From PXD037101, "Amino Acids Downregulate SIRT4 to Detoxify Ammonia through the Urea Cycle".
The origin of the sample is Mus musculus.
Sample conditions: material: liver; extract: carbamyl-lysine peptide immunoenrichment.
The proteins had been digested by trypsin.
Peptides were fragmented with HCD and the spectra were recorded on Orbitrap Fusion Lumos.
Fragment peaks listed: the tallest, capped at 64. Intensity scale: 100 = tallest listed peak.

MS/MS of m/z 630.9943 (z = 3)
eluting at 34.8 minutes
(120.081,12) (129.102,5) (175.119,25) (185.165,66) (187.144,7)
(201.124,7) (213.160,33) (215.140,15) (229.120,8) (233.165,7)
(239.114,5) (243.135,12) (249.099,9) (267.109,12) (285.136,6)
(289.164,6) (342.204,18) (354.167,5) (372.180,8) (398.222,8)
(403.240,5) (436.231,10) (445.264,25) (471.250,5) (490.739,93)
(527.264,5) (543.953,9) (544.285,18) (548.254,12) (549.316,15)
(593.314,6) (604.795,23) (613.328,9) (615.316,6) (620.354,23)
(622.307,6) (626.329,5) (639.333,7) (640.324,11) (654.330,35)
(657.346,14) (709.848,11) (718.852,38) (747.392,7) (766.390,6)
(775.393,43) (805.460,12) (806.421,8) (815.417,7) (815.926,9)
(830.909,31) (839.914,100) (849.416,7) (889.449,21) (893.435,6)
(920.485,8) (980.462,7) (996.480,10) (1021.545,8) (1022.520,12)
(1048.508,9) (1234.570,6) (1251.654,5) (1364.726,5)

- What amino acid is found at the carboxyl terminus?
  Arginine, i.e. R.

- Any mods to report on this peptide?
  No, none.

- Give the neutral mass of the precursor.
  By the relation M = (m/z − 1.00728) × 3, M is 1889.961 Da.

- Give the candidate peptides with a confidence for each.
    LVELEVLDGHEPDGGRR [0.99]

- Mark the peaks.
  {"175.119": "y1", "185.165": "a2", "201.124": "int(VE-CO)", "213.160": "b2", "215.140": "int(EL-CO)", "229.120": "int(VE)", "239.114": "int(HE-CO)", "243.135": "int(EL)", "249.099": "int(HE-H2O)", "267.109": "int(HE)", "342.204": "b3", "354.167": "int(ELE-H2O)", "372.180": "int(ELE)", "445.264": "y4", "471.250": "int(VELE)", "490.739": "y9 2+", "548.254": "y10 2+", "604.795": "y11 2+", "639.333": "y6-H2O", "640.324": "y6-NH3", "654.330": "y12 2+", "657.346": "y6", "709.848": "y13-H2O 2+", "718.852": "y13 2+", "766.390": "y14-H2O 2+", "775.393": "y14 2+", "830.909": "y15-H2O 2+", "839.914": "y15 2+", "889.449": "y16 2+", "980.462": "y9"}